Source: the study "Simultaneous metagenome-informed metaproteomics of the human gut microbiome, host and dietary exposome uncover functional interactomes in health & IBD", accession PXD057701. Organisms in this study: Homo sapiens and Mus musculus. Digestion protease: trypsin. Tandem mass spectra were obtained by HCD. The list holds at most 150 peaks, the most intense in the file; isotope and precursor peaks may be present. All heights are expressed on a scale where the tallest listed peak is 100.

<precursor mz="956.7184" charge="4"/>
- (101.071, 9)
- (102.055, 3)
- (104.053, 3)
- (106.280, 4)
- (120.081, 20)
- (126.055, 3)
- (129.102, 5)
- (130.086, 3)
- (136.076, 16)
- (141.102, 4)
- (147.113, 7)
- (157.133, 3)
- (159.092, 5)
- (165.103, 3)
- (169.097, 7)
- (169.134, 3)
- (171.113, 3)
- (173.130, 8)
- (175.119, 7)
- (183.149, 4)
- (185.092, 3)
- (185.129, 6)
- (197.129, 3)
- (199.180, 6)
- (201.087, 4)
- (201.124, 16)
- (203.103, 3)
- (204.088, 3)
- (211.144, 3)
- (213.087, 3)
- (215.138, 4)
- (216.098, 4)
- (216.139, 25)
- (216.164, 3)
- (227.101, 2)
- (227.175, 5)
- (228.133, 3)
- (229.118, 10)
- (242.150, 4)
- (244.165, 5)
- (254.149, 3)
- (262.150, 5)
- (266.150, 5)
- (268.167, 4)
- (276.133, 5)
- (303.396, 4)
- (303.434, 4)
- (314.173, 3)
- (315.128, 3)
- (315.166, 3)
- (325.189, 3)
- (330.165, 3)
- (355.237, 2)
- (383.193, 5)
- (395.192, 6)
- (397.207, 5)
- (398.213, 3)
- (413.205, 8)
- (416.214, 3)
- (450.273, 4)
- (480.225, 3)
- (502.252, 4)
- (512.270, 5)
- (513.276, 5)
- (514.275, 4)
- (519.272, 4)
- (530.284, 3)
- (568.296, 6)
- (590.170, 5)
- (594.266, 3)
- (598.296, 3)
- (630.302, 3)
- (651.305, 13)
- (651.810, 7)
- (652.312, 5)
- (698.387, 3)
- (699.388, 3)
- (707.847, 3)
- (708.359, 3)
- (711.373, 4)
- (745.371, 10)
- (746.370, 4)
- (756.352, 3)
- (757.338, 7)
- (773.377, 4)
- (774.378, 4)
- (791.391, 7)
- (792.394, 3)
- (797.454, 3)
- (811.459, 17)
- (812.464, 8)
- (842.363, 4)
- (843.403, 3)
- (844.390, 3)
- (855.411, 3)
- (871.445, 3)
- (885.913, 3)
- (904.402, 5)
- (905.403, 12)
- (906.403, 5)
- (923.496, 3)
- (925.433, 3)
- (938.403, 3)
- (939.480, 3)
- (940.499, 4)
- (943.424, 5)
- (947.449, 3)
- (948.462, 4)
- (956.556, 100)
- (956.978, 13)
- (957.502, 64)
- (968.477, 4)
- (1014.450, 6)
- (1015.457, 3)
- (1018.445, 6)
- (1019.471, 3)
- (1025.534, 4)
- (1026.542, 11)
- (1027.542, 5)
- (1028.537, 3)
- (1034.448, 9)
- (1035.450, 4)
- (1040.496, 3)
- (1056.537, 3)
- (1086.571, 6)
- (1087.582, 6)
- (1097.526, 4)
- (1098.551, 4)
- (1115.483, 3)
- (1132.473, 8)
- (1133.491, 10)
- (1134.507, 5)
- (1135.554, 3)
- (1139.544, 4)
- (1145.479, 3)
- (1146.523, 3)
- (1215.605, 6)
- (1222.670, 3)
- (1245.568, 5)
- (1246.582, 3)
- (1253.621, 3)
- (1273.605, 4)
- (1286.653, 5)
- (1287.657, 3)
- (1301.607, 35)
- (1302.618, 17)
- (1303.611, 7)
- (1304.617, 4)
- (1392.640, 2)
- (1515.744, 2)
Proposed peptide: DITTVNFPPALASGGGYTMSSQLTLPAVEC[+57.0215]PEGESVK - very likely, 90%
Mods: carbamidomethylation on C30; Elemental formula: C166H263N41O58S2; Mass error: +2.9 ppm; Explained intensity: 34%; Cleavages seen: 13 of 36; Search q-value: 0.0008; Precursor neutral mass: 3822.844 Da; Order taken from the database: D1-I2, T4-V5, N6-F7, P8-A10, L11-L23, P26-V28, P31-E32, G33-V36
Fragment matches:
mz,ion
101.071,immonium Q
102.055,immonium E
104.053,immonium M
120.081,immonium F
129.102,y1-H2O
130.086,y1-NH3
136.076,immonium Y
147.113,y1
201.124,a2
216.098,internal-ASG
229.118,b2
266.150,internal-PPA
268.167,internal-PAV
315.166,internal-TVN
330.165,b3
397.207,internal-PAVE
398.213,internal-PAVE isotope
413.205,b4-H2O
416.214,internal-TTVN
450.273,internal-PPALA
502.252,y5-NH3
512.270,b5-H2O
519.272,y5
530.284,b5
594.266,y11-NH3++
630.302,y6-H2O
651.305,y12++
651.810,y12++ isotope
652.312,y12++ 2nd isotope
707.847,y13++
745.371,y7
746.370,y7 isotope
773.377,b7-H2O
774.378,b7-H2O isotope
791.391,b7
792.394,b7 isotope
905.403,y8
906.403,y8 isotope
968.477,b9-NH3
1028.537,a10
1034.448,y9
1035.450,y9 isotope
1056.537,b10
1301.607,y12
1302.618,y12 isotope
1303.611,y12 2nd isotope
1304.617,y12 3rd isotope
1515.744,y14